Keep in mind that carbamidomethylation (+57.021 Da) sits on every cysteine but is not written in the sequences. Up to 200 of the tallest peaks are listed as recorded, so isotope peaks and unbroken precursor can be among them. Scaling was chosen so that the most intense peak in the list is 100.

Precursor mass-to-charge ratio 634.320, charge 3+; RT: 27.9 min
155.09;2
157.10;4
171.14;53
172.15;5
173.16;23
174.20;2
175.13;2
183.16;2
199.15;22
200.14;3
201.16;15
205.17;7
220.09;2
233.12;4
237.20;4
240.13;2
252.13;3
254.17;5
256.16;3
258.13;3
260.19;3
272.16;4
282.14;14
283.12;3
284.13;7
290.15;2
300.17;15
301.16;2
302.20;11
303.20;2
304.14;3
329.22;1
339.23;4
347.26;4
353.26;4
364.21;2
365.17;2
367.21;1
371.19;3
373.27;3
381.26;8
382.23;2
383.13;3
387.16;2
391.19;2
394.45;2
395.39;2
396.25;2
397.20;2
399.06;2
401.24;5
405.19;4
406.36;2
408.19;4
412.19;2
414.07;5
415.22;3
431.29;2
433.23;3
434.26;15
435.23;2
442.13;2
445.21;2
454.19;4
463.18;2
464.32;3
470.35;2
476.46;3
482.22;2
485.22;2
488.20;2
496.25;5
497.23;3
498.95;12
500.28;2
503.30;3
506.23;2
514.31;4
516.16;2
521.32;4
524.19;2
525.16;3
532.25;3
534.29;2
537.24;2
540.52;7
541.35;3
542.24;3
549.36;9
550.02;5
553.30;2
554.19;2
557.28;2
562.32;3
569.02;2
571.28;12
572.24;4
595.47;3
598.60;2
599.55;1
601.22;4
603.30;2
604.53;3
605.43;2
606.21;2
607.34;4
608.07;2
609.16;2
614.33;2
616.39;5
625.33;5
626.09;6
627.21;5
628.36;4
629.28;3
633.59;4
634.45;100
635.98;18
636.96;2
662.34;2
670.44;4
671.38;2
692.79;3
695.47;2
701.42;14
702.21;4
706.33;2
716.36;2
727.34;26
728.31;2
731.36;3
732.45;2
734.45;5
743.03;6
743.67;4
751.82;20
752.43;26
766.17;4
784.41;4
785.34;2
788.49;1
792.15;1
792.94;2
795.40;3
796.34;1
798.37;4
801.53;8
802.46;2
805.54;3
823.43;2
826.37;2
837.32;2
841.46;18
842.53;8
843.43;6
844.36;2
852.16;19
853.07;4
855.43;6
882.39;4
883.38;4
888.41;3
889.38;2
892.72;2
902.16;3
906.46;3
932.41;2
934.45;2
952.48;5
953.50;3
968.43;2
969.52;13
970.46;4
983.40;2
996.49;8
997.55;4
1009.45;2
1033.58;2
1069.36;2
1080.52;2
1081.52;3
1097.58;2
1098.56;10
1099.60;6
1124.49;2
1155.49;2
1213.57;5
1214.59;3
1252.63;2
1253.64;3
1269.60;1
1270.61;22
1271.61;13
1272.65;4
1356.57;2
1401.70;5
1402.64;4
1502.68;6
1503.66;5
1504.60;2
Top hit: VVTVTMGDEQGNVHSSLK, 0.99
Formula: C79H133N23O29S
Calculated monoisotopic mass: 1899.9360 Da
Matched intensity: 37%
Cleavages seen: 15 of 17
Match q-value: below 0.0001
Stretches of unproven order: L17-K18
Assignments: 260.19 is y2 +LK | 347.26 is y3 +S | 434.26 is y4 +S | 571.28 is y5 +H | 670.44 is y6 +V | 784.41 is y7 +N | 841.46 is y8 +G | 969.52 is y9 +Q | 1098.56 is y10 +E | 550.02 is y10 2+ | 1213.57 is y11 +D | 1270.61 is y12 +G | 1401.70 is y13 +M | 701.42 is y13 2+ | 1502.68 is y14 +T | 751.82 is y14 2+ | 801.53 is y15 2+ +V | 852.16 is y16 2+ +T | 199.15 is b2 +VV | 300.17 is b3 +T | 500.28 is b5 +VT | 932.41 is b9 | 616.39 is b12 2+ +QGN | 734.45 is b14 2+ +VH | 952.48 is y9-NH3 | 743.03 is y14-H2O 2+ | 282.14 is b3-H2O | 381.26 is b4-H2O | 171.14 is a2 | 272.16 is a3 | 382.23 is b4-H2O isotope | 435.23 is y4 isotope | 572.24 is y5 isotope | 671.38 is y6 isotope | 785.34 is y7 isotope | 842.53 is y8 isotope | 953.50 is y9-NH3 isotope | 970.46 is y9 isotope | 1099.60 is y10 isotope | 1271.61 is y12 isotope | 1402.64 is y13 isotope | 1503.66 is y14 isotope

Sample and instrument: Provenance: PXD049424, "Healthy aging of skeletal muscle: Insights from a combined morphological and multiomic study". Biological source: Homo sapiens. Label-free proteomic profiling of healthy human skeletal muscle biopsies from two groups, to describe molecular differences in muscle under physiological conditions. The proteomes of the two groups were compared as part of a combined morphological, transcriptomic and proteomic study. The proteins underwent trypsin digestion. Fragment spectra were generated by HCD and measured on Orbitrap Fusion Lumos. The fragment scans are low resolution (about ±0.5 m/z).